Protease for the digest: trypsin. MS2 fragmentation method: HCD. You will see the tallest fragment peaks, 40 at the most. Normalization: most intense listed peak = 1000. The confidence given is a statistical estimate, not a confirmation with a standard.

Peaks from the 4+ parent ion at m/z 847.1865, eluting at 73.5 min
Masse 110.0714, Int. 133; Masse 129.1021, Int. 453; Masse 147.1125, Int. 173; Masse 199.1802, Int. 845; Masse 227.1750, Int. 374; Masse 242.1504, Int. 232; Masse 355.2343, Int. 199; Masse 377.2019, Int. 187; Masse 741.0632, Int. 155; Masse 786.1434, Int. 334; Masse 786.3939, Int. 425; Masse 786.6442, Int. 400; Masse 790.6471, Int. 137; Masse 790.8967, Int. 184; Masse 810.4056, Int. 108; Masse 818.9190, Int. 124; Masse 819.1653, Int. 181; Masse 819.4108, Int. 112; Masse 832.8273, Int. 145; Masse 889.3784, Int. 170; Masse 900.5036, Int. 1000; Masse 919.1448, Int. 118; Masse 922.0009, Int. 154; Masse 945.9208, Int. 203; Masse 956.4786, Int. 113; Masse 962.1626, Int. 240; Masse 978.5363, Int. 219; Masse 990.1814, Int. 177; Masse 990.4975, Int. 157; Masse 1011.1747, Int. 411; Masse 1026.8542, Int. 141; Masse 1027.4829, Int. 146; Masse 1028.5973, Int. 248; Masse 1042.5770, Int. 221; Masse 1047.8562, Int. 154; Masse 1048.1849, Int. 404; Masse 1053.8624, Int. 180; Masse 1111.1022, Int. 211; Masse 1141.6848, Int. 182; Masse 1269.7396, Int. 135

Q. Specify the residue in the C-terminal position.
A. Residue: lysine (K).

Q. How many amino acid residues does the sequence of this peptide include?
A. 28 residues long.

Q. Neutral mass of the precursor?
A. 3384.717 Da. Working: subtract the proton mass 1.00728 from the m/z, then multiply by 4.

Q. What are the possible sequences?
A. ILQM[Oxidation]EEEYIHQLCEDIIQLKPDVVITEK
ID confidence: 0.95

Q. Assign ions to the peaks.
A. 900.5036: y(8), 199.1802: a(2), 129.1021: y(1)-H2O, 1011.1747: y(25)³⁺, 227.1750: b(2), 1028.5973: y(9), 962.1626: y(24)³⁺, 242.1504: int. LQ, 1042.5770: y(18)²⁺, 978.5363: y(17)²⁺, 1111.1022: y(19)²⁺, 945.9208: b(15)²⁺, 355.2343: b(3), 377.2019: y(3), 790.8967: y(26)⁴⁺ iso1, 1141.6848: y(10), 819.1653: y(27)⁴⁺ iso1, 1053.8624: y(26)³⁺, 147.1125: y(1), 741.0632: y(19)³⁺, 922.0009: y(16)²⁺, 790.6471: y(26)⁴⁺, 1269.7396: y(11), 110.0714: Imm-H, 818.9190: y(27)⁴⁺, 919.1448: y(23)³⁺, 819.4108: y(27)⁴⁺ iso2